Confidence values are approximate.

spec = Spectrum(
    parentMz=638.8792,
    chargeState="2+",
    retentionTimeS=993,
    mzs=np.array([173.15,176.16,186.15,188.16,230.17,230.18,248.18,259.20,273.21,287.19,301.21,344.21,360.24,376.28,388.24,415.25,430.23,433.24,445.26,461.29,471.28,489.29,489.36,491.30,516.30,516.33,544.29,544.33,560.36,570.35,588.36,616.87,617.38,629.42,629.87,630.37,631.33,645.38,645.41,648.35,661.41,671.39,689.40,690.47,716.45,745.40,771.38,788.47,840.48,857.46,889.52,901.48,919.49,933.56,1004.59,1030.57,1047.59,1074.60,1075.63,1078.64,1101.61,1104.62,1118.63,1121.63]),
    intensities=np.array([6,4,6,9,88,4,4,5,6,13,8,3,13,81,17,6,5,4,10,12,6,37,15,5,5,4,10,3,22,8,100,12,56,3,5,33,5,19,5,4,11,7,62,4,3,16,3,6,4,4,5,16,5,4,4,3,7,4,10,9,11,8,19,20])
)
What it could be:
1. (tmt)-GTTVTPDK(tmt) (0.99)
Theoretical neutral mass: 1275.7440 Da
Bonds covered: 7 of 7
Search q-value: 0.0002
Peak labels: b4 at 588.36, whole tag at 230.17, y1 at 376.28, b5 at 689.40, b3 at 489.29, p-NH3^2+ at 630.37, a4 at 560.36, b2 at 388.24, b7 at 901.48, b1 at 287.19, a2 at 360.24, a3 at 461.29, a5 at 661.41, y6^2+ at 445.26, b4-H2O at 570.35, b5-H2O at 671.39, b3-H2O at 471.28, y5 at 788.47, p-H2O^2+ at 629.87, y2 at 491.30, a1 at 259.20, y6 at 889.52

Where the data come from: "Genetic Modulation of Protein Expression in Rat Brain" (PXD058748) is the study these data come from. Species sampled: Rattus norvegicus. Recorded for this sample: material: whole brain. Protein digestion was performed with trypsin. For these measurements the instrument was Orbitrap Fusion and fragmentation was done by HCD.